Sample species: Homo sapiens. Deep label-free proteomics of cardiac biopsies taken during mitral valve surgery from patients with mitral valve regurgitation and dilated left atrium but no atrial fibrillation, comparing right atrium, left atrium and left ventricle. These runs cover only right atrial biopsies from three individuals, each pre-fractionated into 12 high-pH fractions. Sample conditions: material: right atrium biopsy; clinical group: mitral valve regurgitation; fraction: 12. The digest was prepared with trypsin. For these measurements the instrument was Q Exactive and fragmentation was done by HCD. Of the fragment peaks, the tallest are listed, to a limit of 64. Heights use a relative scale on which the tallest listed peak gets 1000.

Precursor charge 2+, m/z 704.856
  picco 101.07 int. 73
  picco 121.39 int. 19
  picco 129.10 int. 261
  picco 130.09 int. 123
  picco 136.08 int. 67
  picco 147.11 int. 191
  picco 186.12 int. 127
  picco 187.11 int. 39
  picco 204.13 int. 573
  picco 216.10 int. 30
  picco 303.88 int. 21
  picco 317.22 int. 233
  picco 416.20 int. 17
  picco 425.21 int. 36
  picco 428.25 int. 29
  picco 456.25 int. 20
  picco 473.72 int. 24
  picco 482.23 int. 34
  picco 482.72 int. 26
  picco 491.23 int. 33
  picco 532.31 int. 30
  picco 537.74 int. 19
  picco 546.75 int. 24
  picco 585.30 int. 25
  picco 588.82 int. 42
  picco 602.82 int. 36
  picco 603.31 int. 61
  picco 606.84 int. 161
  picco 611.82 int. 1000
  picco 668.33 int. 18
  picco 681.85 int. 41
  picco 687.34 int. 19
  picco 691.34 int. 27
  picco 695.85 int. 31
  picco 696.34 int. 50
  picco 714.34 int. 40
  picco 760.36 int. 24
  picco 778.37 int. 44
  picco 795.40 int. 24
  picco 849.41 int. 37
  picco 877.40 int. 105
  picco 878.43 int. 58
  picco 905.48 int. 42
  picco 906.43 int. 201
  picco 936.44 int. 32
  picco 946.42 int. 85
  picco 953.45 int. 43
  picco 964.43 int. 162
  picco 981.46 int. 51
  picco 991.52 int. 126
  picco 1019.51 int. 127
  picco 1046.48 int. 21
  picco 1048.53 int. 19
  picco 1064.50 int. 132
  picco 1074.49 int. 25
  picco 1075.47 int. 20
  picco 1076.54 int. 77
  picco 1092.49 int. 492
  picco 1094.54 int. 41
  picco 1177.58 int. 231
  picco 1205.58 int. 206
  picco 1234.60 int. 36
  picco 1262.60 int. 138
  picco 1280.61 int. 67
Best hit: ADLRET[Formyl]YSQLGK - likely, 80%; or ADLRETYS[Formyl]QLGK - unlikely, 5%
Protein match: Myosin regulatory light chain 2, atrial isoform (MYL7, Q01449) | Organism: Homo sapiens
Ion assignments (first sequence): 101.07 -> imm. Q, 129.10 -> y1-H2O, 130.09 -> y1-NH3, 136.08 -> imm. Y, 147.11 -> y1, 186.12 -> y2-H2O, 187.11 -> y2-NH3, 204.13 -> y2, 216.10 -> SQ internal, 317.22 -> y3, 428.25 -> y4-NH3, 456.25 -> b4, 473.72 -> b8-H2O 2+, 482.72 -> b8 2+, 532.31 -> y5, 537.74 -> b9-H2O 2+, 546.75 -> b9 2+, 585.30 -> b5, 602.82 -> y10-H2O 2+, 603.31 -> y10-NH3 2+, 611.82 -> y10 2+, 695.85 -> p-H2O 2+, 696.34 -> p-NH3 2+, 714.34 -> b6, 849.41 -> a7, 877.40 -> b7, 936.44 -> a8, 946.42 -> b8-H2O, 953.45 -> y8, 964.43 -> b8, 1064.50 -> a9, 1074.49 -> b9-H2O, 1075.47 -> b9-NH3, 1092.49 -> b9, 1177.58 -> a10, 1205.58 -> b10, 1234.60 -> a11, 1262.60 -> b11